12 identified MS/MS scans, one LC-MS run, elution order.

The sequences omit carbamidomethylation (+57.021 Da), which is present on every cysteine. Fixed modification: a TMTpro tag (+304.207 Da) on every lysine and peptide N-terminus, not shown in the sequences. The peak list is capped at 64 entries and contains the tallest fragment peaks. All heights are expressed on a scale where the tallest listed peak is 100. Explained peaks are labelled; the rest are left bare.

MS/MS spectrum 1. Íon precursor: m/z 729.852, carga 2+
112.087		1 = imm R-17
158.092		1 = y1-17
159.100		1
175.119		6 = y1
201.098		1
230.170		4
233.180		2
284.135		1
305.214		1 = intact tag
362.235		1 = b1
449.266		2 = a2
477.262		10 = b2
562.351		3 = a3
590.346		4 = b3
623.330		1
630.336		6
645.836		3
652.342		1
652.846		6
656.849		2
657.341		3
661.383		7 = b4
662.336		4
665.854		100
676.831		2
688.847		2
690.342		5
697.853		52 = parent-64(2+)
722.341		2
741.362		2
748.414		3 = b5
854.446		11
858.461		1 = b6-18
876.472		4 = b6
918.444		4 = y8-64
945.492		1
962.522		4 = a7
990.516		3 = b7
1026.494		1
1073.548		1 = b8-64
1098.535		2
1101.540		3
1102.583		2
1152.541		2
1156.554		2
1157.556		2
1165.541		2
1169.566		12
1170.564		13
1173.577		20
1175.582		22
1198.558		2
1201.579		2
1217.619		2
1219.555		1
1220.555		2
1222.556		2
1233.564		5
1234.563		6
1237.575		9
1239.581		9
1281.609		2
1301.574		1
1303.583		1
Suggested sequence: GDIASQNM(ox)M(ox)R (0.90)
Mods: oxidation on M8 and oxidation on M9; Share of listed intensity explained: 28%; Bond coverage: 8 of 9; Precursor neutral mass: 1457.689 Da

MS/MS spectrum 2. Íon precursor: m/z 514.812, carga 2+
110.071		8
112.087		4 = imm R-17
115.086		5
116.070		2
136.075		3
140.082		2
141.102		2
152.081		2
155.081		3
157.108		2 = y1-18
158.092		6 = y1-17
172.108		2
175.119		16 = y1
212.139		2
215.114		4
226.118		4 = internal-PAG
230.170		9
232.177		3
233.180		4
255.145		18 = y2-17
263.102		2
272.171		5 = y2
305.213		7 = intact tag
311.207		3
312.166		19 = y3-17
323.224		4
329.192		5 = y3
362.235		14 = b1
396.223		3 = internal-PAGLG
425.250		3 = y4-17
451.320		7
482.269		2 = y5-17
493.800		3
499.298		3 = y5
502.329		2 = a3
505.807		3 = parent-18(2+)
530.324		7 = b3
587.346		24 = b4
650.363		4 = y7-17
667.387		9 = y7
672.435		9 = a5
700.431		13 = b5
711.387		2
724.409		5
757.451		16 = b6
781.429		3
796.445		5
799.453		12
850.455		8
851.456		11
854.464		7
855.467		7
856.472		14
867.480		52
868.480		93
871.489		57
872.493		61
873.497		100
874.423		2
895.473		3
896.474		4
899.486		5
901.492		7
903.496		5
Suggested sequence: GPAGLGPR (0.99)
Mods: only the fixed ones; Share of listed intensity explained: 27%; Bond coverage: 6 of 7; Precursor neutral mass: 1027.609 Da

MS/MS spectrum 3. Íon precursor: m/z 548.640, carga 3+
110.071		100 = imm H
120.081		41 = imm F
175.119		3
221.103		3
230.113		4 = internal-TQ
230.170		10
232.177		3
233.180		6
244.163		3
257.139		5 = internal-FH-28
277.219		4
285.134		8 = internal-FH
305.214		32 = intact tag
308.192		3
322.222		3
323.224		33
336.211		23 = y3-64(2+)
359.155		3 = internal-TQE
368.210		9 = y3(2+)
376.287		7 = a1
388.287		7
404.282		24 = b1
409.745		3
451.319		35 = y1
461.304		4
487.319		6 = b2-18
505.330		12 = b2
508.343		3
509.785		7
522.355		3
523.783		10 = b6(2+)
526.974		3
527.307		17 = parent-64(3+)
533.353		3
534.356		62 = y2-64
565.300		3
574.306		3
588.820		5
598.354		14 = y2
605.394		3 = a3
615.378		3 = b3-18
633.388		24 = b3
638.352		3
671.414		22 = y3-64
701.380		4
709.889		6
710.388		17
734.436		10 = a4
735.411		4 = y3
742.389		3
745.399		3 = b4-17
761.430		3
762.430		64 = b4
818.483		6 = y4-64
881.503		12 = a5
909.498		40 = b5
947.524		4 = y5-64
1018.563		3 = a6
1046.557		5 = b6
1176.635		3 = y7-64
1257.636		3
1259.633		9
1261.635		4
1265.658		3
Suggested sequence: VTQEFHM(ox)K (0.99)
Mods: oxidation on M7; Share of listed intensity explained: 78%; Bond coverage: 7 of 7; Precursor neutral mass: 1642.898 Da

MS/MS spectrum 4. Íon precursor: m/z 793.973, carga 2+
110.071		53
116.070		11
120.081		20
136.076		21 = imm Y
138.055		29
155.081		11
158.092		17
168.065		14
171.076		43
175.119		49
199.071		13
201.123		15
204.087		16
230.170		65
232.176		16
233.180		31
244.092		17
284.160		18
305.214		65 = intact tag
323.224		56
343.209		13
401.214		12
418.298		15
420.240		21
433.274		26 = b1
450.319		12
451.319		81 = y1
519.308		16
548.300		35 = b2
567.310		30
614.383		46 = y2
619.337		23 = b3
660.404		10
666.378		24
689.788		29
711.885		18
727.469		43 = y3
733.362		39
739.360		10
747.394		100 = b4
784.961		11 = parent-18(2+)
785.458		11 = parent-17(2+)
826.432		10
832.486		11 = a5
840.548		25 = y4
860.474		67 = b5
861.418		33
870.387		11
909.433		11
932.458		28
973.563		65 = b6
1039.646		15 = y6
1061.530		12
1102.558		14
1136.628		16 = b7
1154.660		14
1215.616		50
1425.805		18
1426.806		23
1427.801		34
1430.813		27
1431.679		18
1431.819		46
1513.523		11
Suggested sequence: QDAQILYK (0.99)
Mods: only the fixed ones; Share of listed intensity explained: 38%; Bond coverage: 7 of 7; Precursor neutral mass: 1585.931 Da

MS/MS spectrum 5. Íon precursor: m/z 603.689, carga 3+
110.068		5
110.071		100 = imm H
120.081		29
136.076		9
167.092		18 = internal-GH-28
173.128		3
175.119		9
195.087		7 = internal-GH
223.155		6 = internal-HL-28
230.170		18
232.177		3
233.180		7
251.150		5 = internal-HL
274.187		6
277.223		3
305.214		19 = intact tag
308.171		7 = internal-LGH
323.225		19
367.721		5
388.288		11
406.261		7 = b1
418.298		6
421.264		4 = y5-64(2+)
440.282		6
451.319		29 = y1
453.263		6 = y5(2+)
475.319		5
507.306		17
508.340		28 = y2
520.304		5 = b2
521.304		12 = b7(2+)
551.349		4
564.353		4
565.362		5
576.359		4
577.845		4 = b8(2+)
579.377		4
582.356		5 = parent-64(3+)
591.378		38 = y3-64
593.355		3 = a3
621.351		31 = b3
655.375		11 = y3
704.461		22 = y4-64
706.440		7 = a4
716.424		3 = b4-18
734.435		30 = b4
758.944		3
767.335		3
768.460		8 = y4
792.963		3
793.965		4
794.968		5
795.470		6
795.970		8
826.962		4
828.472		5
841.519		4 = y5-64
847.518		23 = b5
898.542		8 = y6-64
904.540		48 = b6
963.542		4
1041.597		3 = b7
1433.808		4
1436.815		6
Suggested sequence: TNTLLGHLM(ox)GK (0.99)
Mods: oxidation on M9; Share of listed intensity explained: 68%; Bond coverage: 10 of 10; Precursor neutral mass: 1808.045 Da

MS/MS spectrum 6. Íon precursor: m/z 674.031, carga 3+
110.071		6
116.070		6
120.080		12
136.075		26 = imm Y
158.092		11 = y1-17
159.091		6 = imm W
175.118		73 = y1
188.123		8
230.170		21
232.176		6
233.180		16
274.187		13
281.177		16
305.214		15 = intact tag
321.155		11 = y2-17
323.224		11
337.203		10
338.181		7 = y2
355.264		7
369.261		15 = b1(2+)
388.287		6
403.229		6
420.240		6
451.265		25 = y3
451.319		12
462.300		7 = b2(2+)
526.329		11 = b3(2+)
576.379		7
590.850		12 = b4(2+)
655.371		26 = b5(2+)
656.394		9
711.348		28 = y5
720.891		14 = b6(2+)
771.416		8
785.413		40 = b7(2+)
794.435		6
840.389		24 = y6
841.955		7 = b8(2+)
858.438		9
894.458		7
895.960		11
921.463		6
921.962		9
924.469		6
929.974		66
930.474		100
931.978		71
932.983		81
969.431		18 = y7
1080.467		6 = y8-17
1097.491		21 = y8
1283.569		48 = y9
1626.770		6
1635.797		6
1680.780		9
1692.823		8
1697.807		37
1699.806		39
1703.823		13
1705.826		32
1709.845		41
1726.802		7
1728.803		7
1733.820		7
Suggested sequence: KWQEEMELYR (0.99)
Mods: only the fixed ones; Share of listed intensity explained: 37%; Bond coverage: 9 of 9; Precursor neutral mass: 2019.071 Da

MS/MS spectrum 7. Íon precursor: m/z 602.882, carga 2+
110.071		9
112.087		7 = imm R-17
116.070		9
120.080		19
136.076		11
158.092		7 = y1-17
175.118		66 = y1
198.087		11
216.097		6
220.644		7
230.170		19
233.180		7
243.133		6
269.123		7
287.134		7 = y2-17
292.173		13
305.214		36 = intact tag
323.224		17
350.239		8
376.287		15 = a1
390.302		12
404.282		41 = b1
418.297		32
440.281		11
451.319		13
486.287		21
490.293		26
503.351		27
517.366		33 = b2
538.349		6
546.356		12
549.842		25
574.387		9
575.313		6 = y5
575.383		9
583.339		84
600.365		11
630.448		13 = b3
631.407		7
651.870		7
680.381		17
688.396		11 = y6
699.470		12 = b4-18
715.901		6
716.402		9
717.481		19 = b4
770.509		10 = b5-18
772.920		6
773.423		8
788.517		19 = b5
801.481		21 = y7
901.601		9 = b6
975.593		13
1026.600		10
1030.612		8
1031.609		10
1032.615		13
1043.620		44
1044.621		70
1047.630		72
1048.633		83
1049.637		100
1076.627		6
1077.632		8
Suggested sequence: VLLSALER (0.99)
Mods: only the fixed ones; Share of listed intensity explained: 26%; Bond coverage: 7 of 7; Precursor neutral mass: 1203.749 Da

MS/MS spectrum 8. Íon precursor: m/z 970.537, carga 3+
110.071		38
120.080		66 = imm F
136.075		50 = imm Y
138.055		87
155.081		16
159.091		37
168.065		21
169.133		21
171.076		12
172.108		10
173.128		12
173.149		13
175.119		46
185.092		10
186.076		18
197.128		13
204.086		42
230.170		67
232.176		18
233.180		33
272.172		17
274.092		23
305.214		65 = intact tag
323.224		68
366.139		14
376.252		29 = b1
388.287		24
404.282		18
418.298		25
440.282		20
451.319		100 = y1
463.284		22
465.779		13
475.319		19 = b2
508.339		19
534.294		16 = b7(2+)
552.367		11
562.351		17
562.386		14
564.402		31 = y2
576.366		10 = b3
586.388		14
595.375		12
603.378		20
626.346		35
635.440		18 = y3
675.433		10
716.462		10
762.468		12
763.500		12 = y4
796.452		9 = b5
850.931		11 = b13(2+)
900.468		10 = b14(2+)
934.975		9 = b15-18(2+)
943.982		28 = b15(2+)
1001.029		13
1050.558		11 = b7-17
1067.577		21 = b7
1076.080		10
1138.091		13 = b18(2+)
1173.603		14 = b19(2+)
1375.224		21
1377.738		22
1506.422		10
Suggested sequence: AVTGYRDPYTGQSVSLFQALK (0.99)
Mods: only the fixed ones; Share of listed intensity explained: 35%; Bond coverage: 12 of 20; Precursor neutral mass: 2908.589 Da

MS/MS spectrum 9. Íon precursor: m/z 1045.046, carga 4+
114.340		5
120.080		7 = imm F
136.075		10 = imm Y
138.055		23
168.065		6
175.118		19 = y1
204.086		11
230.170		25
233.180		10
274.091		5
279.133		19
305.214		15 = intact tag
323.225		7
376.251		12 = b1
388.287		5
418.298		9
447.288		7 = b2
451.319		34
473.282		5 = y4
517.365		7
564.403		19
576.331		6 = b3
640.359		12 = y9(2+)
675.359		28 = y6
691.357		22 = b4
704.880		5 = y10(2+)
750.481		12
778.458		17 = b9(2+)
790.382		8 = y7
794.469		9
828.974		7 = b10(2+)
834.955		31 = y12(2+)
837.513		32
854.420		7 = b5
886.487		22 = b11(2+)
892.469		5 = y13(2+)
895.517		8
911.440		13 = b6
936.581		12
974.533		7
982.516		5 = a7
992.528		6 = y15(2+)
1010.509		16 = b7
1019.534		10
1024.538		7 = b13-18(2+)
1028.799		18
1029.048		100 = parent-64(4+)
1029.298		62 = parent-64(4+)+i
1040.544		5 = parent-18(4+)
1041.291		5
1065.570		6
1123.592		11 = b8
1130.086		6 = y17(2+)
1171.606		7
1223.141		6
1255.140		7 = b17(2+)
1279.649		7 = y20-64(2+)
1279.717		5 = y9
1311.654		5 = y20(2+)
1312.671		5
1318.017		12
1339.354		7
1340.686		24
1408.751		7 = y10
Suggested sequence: AAEDYGVIKTDM(ox)FQTVDLFEGKDMAAVQR (0.99)
Mods: oxidation on M12; Share of listed intensity explained: 58%; Bond coverage: 21 of 28; Precursor neutral mass: 4176.155 Da

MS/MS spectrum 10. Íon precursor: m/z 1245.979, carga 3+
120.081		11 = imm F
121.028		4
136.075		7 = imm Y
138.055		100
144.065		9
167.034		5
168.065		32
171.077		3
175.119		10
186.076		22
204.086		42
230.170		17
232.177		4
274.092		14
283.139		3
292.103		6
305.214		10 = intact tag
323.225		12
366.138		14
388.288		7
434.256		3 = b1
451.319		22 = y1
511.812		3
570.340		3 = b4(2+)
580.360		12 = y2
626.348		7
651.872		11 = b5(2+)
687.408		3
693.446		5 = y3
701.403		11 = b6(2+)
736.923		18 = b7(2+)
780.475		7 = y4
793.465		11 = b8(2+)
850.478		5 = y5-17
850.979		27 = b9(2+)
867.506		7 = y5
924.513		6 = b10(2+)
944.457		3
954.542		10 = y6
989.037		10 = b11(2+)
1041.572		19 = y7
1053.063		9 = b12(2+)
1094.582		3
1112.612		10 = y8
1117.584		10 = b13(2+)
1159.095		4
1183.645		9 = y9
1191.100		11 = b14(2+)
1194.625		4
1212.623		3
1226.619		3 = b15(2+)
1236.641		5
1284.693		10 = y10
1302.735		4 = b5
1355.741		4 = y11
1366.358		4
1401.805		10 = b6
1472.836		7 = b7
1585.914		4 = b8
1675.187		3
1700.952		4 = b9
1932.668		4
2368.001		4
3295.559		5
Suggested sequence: EKLCYVALDFEQEM(ox)ATAASSSSLEK (0.99)
Mods: oxidation on M14; Share of listed intensity explained: 46%; Bond coverage: 22 of 24; Precursor neutral mass: 3734.915 Da

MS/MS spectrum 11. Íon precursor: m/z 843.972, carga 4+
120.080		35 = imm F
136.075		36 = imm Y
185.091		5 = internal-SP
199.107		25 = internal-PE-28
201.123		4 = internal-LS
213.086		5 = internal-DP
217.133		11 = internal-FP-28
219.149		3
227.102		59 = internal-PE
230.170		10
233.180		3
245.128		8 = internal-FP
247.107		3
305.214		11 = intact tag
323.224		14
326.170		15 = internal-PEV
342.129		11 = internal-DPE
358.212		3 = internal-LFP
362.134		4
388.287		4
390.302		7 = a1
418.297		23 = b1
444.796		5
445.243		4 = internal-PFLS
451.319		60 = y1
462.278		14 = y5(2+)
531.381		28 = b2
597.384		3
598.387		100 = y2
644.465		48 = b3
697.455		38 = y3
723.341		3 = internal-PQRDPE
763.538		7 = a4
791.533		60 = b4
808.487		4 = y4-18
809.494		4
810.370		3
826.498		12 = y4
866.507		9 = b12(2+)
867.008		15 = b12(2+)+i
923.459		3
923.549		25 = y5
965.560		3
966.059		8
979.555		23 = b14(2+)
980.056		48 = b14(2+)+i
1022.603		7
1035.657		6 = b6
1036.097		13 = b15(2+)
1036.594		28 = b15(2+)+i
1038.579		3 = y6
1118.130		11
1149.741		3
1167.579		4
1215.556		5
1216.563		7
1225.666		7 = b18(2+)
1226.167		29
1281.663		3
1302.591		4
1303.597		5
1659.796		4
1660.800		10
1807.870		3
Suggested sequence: LLLFPFLSPQRDPEIYTDPEVFK (0.99)
Mods: only the fixed ones; Share of listed intensity explained: 83%; Bond coverage: 14 of 22; Precursor neutral mass: 3371.859 Da

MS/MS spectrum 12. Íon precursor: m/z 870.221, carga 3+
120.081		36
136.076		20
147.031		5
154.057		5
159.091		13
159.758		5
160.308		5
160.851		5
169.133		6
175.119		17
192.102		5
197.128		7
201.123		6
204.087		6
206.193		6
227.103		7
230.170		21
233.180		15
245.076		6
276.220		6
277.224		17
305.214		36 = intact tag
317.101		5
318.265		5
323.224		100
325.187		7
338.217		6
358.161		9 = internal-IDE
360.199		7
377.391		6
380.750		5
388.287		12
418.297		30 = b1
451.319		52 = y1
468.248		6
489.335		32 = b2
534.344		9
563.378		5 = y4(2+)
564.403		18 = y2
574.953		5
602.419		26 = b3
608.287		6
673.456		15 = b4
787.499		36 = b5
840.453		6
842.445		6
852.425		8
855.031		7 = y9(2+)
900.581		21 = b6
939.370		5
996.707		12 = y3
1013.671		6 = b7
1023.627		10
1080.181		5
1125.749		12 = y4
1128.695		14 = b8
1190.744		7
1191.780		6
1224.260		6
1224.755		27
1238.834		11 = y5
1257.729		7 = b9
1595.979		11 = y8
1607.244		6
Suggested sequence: IAIANIIDEIIEKLK (0.99)
Mods: only the fixed ones; Share of listed intensity explained: 42%; Bond coverage: 14 of 14; Precursor neutral mass: 2607.641 Da

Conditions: The sample analysed here came from Homo sapiens. Enzyme used for proteolysis: trypsin. Acquisition: HCD on Orbitrap Exploris 480.